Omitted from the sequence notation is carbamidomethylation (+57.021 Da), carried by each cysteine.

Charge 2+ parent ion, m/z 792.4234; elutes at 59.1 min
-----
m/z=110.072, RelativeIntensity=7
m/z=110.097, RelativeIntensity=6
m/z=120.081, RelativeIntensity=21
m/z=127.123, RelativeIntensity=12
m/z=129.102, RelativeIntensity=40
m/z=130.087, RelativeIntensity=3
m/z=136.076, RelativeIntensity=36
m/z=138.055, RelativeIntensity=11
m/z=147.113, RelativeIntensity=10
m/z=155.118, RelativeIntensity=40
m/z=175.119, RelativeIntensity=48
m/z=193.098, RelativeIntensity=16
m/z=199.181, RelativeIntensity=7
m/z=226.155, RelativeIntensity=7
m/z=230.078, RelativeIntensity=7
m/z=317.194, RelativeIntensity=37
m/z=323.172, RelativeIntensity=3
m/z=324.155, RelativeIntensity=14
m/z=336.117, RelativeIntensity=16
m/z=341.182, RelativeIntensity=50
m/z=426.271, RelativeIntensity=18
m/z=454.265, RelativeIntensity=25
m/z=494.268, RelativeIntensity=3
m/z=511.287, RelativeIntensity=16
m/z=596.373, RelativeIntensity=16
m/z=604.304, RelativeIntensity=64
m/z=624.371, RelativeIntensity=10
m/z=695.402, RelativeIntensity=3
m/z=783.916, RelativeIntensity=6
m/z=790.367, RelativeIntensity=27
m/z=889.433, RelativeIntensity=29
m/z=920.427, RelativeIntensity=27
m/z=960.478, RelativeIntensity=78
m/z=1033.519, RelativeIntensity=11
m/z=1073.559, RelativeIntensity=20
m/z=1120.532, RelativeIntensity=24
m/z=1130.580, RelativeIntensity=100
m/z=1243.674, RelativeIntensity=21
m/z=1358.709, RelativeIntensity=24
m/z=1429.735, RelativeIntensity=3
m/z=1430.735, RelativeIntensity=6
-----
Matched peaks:
1130.580: y12
960.478: y10
604.304: y6
341.182: b3
175.119: y1
155.118: b1
317.194: y3
889.433: y9
790.367: y8
454.265: b4
1243.674: y13
1073.559: y11
426.271: a4
596.373: a6
511.287: b5
324.155: b3-17
127.123: a1
624.371: b6
226.155: b2
783.916: precursor-17^2
323.172: b3-18
1429.735: y15
695.402: b7
Ranking:
  [Delta:H(2)C(2)]-KADIGIAVADATDAAR - 0.90
PTMs: an acetaldehyde adduct on the N-terminus; Error: +0.5 ppm; Share of listed intensity explained: 70%; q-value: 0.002; Neutral mass: 1582.832 Da; Order taken from the database: A9-D10, A11-D13

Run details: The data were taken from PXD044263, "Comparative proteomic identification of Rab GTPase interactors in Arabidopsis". The sample derives from Arabidopsis thaliana. Conditions of this sample: strain: Col-0; material: roots; treatment: naphthyl acetic acid; dose: 5 µM; time: 3 days after treatment (17 days growth); medium: 0.3x Murashige and Skoog, 1% sucrose, liquid; extract: anti-GFP co-immunoprecipitation of crosslinked microsomes. The digesting enzyme was trypsin. The instrument was Q Exactive.